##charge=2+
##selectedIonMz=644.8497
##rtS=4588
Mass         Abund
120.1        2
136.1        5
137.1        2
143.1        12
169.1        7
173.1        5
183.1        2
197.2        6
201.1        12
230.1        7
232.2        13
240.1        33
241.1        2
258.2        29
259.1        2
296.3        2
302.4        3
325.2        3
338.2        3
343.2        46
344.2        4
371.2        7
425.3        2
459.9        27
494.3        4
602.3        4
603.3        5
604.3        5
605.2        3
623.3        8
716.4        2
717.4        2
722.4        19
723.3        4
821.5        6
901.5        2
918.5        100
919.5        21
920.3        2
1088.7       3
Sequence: ISGIPVVEFDGR (99%)
Modifications: none; Calculated mass: 1287.6823 Da; Mass error: +2.0 ppm; Share of listed intensity explained: 82%; Source protein: Inosine-5'-monophosphate dehydrogenase (guaB, A0A147J8P3); Position in protein: 116-127; Observed mass: 1287.685 Da; Order not shown by the fragments: I1-S2, F9-D10, G11-R12
Marked peaks:
| m/z | ion |
|---|---|
| 232.2 | y2 |
| 494.3 | y4 |
| 623.3 | y5 |
| 722.4 | y6 |
| 821.5 | y7 |
| 918.5 | y8 |
| 459.9 | y8++ |
| 1088.7 | y10 |
| 201.1 | b2 |
| 258.2 | b3 |
| 371.2 | b4 |
| 901.5 | y8-NH3 |
| 183.1 | b2-H2O |
| 240.1 | b3-H2O |
| 173.1 | a2 |
| 230.1 | a3 |
| 343.2 | a4 |
| 120.1 | immonium F |
| 723.3 | y6 isotope |
| 919.5 | y8 isotope |

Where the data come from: The study covers Rhizobium sp. Leaf68 and Sphingomonas sp. Leaf257. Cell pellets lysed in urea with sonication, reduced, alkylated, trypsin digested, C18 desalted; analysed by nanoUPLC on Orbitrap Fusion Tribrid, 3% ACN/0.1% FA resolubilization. Proteins were subjected to digestion with trypsin. Mass spectrometer Orbitrap Fusion, fragmentation HCD. Fragments were measured at unit resolution, so match them within 0.5 m/z.